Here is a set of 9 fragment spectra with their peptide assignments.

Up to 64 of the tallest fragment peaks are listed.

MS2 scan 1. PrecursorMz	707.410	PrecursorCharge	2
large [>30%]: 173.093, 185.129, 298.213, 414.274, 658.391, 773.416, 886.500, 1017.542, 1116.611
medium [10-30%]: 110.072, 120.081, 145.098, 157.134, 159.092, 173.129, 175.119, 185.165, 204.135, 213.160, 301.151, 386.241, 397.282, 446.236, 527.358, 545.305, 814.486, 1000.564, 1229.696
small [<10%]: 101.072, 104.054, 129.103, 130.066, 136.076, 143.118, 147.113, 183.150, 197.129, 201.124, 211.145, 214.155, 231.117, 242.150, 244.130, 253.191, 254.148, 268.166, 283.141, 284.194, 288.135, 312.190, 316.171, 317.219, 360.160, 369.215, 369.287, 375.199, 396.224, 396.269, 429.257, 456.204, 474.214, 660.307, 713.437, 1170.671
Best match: ALLVMLDLVAAER
Est. probability: 0.99
Lower-ranked matches: none
Elemental formula: C63H112N16O18S | Intensity explained: 52% | Taxon: Streptomyces rimosus
Peak annotations: 104.05 is immonium M; 157.13 is a2; 175.12 is y1; 185.13 is b2; 185.17 is internal LV-CO; 213.16 is internal LV; 231.12 is internal VM; 242.15 is internal VAA; 298.21 is b3; 360.16 is internal MLD; 369.29 is a4; 375.20 is y3; 397.28 is b4; 446.24 is y4; 545.31 is y5; 658.39 is y6; 773.42 is y7; 886.50 is y8; 1017.54 is y9; 1116.61 is y10; 1229.70 is y11

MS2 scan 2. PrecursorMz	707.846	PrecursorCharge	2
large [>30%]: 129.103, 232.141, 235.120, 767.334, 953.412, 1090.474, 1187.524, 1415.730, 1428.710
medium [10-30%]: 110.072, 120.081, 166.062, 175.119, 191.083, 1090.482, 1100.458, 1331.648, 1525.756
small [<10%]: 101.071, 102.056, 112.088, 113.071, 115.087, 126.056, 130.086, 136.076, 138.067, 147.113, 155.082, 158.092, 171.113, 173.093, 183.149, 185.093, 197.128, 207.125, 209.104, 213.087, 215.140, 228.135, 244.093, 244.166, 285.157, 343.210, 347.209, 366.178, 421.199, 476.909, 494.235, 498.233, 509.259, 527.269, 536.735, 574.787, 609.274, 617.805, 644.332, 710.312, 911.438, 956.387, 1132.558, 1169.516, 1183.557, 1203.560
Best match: KVPHWGTDFDGR
Est. probability: 0.99
Lower-ranked matches: none
Elemental formula: C64H91N19O18 | Intensity explained: 57% | Taxon: Streptomyces rimosus
Peak annotations: 110.07 is immonium H; 112.09 is immonium R-NH3; 120.08 is immonium F; 158.09 is y1-NH3; 175.12 is y1; 197.13 is internal VP; 207.13 is internal PH-CO; 232.14 is y2; 235.12 is internal PH; 421.20 is internal PHW; 494.24 is y4; 536.74 is y9-H2O^2; 710.31 is y6; 767.33 is y7; 953.41 is y8; 1090.47 is y9; 1169.52 is y10-H2O; 1183.56 is b10; 1187.52 is y10

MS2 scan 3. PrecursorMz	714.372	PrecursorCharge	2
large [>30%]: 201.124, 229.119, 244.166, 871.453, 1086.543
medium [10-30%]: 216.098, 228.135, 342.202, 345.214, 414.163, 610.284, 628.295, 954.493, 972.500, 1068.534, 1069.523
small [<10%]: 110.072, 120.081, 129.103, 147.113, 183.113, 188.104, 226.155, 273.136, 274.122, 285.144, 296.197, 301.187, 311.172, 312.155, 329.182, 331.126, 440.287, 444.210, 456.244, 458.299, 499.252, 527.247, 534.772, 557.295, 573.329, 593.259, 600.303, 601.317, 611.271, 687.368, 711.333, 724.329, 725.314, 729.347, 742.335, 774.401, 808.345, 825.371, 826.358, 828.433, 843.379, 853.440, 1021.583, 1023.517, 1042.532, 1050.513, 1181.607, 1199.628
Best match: DLINTPSNDLTPK
Est. probability: 0.99
Lower-ranked matches: none
Elemental formula: C61H102N16O23 | Intensity explained: 83% | Taxon: Streptomyces rimosus
Peak annotations: 129.10 is y1-H2O; 147.11 is y1; 188.10 is internal NT-CO; 201.12 is a2; 216.10 is internal NT; 226.16 is y2-H2O; 228.14 is internal IN; 229.12 is b2; 244.17 is y2; 311.17 is internal INT-H2O; 329.18 is internal INT; 342.20 is b3; 345.21 is y3; 414.16 is internal PSND; 440.29 is y4-H2O; 444.21 is internal NDLT; 456.24 is b4; 458.30 is y4; 527.25 is internal PSNDL; 534.77 is y10-H2O^2; 557.30 is b5; 573.33 is y5; 628.30 is internal PSNDLT; 687.37 is y6; 774.40 is y7; 853.44 is y8-H2O; 871.45 is y8; 954.49 is y9-H2O; 972.50 is y9; 1068.53 is y10-H2O; 1069.52 is y10-NH3; 1086.54 is y10; 1199.63 is y11

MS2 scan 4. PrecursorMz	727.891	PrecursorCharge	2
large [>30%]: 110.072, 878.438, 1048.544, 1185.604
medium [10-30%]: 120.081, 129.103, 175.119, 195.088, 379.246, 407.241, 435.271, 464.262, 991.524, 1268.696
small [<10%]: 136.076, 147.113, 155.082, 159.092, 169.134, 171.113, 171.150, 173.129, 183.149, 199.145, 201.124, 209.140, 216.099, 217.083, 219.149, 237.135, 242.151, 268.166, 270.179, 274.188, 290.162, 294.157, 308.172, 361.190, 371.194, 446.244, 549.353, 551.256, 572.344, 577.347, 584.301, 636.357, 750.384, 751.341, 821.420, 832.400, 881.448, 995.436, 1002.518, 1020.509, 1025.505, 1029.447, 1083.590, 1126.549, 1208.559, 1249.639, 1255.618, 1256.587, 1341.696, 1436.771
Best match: LGVHGLGADAEFLR
Est. probability: 0.99
Lower-ranked matches: none
Elemental formula: C65H103N19O19 | Intensity explained: 73% | Taxon: Streptomyces rimosus
Peak annotations: 110.07 is immonium H; 120.08 is immonium F; 171.11 is b2; 175.12 is y1; 195.09 is internal HG; 209.14 is internal VH-CO; 237.14 is internal VH; 242.15 is internal LGA; 270.18 is b3; 294.16 is internal GVH; 308.17 is internal HGL; 379.25 is a4; 407.24 is b4; 435.27 is y3; 446.24 is b10^2; 464.26 is b5; 549.35 is a6; 577.35 is b6; 584.30 is b12^2; 750.38 is y6; 821.42 is y7; 878.44 is y8; 991.52 is y9; 1020.51 is b11; 1048.54 is y10; 1185.60 is y11; 1341.70 is y13

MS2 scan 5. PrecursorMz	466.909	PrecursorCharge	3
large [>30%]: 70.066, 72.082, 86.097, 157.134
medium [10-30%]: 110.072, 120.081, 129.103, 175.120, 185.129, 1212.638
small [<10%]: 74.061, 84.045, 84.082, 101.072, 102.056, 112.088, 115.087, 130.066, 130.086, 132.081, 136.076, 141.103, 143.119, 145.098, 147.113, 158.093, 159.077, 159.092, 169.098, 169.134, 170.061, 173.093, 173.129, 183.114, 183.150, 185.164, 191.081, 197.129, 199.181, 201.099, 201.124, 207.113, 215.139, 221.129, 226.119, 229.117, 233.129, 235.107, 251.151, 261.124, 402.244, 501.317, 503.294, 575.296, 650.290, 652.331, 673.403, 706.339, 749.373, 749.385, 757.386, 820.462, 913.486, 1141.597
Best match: WALDRPEQVER
Est. probability: 0.98
Lower-ranked matches: none
Elemental formula: C61H95N19O19 | Intensity explained: 60% | Taxon: Streptomyces rimosus
Peak annotations: 70.07 is immonium P; 72.08 is immonium V; 84.05 is immonium E-H2O; 86.10 is immonium L/I; 101.07 is immonium Q; 102.06 is immonium E; 112.09 is immonium R-NH3; 157.13 is internal AL-CO; 158.09 is y1-NH3; 159.09 is immonium W; 175.12 is y1; 185.13 is internal AL; 201.12 is internal LD-CO; 229.12 is internal LD; 757.39 is y6; 913.49 is y7; 1141.60 is y9; 1212.64 is y10

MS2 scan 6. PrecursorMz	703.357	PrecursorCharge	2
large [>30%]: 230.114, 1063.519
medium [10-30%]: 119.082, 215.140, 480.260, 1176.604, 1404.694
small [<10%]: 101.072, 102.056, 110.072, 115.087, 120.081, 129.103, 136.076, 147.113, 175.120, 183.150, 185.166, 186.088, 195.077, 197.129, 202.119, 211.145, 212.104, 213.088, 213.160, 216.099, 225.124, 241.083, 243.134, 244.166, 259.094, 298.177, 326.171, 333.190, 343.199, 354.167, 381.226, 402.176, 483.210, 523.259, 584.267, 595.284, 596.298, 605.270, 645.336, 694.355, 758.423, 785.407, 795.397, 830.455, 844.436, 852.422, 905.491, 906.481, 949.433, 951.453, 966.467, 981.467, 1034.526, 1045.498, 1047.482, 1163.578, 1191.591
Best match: TQLPNGTVDFGTR
Est. probability: 0.99
Lower-ranked matches: none
Elemental formula: C60H96N18O21 | Intensity explained: 62% | Taxon: Streptomyces rimosus
Peak annotations: 101.07 is immonium Q; 120.08 is immonium F; 175.12 is y1; 183.15 is internal LP-CO; 202.12 is a2; 211.15 is internal LP; 212.10 is b2-H2O; 213.09 is b2-NH3; 230.11 is b2; 326.17 is b3-NH3; 333.19 is y3; 343.20 is b3; 480.26 is y4; 523.26 is y10-H2O^2; 584.27 is internal PNGTVD; 595.28 is y5; 694.36 is y6; 795.40 is y7; 852.42 is y8; 949.43 is y9-NH3; 966.47 is y9; 1063.52 is y10; 1176.60 is y11

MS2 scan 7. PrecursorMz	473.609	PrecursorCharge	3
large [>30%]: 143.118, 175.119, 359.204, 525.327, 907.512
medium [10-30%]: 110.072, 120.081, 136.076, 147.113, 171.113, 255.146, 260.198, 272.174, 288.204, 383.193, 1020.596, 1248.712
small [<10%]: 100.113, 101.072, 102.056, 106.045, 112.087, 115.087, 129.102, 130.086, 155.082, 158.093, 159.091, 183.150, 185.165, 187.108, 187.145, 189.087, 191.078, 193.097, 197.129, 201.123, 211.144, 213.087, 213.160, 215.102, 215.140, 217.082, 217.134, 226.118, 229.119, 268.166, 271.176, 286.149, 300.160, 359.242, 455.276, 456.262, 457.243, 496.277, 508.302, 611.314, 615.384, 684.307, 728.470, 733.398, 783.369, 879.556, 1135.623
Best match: AVLDLPLGDPRPR
Est. probability: 0.99
Lower-ranked matches: none
Elemental formula: C63H107N19O18 | Intensity explained: 58% | Taxon: Streptomyces rimosus
Peak annotations: 112.09 is immonium R-NH3; 143.12 is a2; 158.09 is y1-NH3; 171.11 is b2; 175.12 is y1; 183.15 is internal LP-CO; 185.17 is internal VL-CO; 201.12 is internal LD-CO; 211.14 is internal LP; 213.09 is internal DP; 213.16 is internal VL; 229.12 is internal LD; 255.15 is y2-NH3; 268.17 is internal PLG; 272.17 is y2; 383.19 is internal PLGD; 508.30 is y4-NH3; 525.33 is y4; 907.51 is y8; 1020.60 is y9; 1135.62 is y10; 1248.71 is y11

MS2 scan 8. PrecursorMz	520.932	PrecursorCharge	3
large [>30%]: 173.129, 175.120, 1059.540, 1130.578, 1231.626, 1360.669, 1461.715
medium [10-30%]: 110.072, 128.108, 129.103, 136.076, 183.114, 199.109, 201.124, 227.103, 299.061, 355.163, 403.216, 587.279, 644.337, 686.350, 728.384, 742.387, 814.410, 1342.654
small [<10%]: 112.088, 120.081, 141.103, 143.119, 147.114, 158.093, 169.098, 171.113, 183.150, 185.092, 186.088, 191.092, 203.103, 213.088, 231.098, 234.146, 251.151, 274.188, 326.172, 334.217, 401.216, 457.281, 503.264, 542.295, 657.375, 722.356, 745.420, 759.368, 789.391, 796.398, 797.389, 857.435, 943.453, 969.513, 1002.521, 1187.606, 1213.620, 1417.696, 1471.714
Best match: VTETAGQESVRPMR
Est. probability: 0.99
Lower-ranked matches: none
Elemental formula: C63H109N21O23S | Intensity explained: 61% | Taxon: Streptomyces rimosus
Peak annotations: 112.09 is immonium R-NH3; 158.09 is y1-NH3; 173.13 is a2; 175.12 is y1; 183.11 is b2-H2O; 186.09 is internal GQ; 201.12 is b2; 203.10 is internal TE-CO; 213.09 is internal TE-H2O; 231.10 is internal TE; 403.22 is y3; 542.30 is y4-NH3; 722.36 is y13-H2O^2; 728.38 is y6-NH3; 745.42 is y6; 857.44 is y7-NH3; 1002.52 is y8; 1059.54 is y9; 1130.58 is y10; 1213.62 is y11-H2O; 1231.63 is y11; 1342.65 is y12-H2O; 1360.67 is y12; 1461.72 is y13

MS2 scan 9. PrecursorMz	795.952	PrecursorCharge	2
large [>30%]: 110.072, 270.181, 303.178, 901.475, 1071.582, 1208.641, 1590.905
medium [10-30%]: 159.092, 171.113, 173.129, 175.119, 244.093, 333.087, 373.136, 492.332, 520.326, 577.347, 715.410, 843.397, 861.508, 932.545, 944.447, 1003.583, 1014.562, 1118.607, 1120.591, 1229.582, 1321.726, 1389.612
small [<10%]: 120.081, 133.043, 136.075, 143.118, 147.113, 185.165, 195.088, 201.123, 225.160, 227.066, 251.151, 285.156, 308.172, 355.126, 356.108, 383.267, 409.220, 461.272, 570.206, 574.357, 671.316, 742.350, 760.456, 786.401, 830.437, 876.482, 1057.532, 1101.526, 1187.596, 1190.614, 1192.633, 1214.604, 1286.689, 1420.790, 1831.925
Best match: AVVLHGIADLLADGAR
Est. probability: 0.99
Lower-ranked matches: none
Elemental formula: C70H119N21O21 | Intensity explained: 60% | Taxon: Streptomyces rimosus
Peak annotations: 110.07 is immonium H; 143.12 is a2; 171.11 is b2; 175.12 is y1; 195.09 is internal HG; 244.09 is internal ADG; 251.15 is internal LH; 270.18 is b3; 303.18 is y3; 308.17 is internal LHG; 383.27 is b4; 492.33 is a5; 520.33 is b5; 577.35 is b6; 715.41 is y7; 830.44 is y8; 901.48 is y9; 1014.56 is y10; 1071.58 is y11; 1208.64 is y12; 1321.73 is y13; 1420.79 is y14; 1590.91 is precursor

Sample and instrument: The sample analysed here came from Streptomyces rimosus subsp. rimosus. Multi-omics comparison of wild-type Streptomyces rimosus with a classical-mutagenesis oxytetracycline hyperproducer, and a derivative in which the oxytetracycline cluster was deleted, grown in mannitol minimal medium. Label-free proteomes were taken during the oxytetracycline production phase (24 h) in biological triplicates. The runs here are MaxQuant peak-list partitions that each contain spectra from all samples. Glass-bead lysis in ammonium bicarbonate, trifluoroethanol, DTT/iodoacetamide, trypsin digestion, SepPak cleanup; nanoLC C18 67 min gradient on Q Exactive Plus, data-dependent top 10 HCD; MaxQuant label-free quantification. The peptides result from digestion with trypsin. Note that fragments of known charge are reported as if singly charged.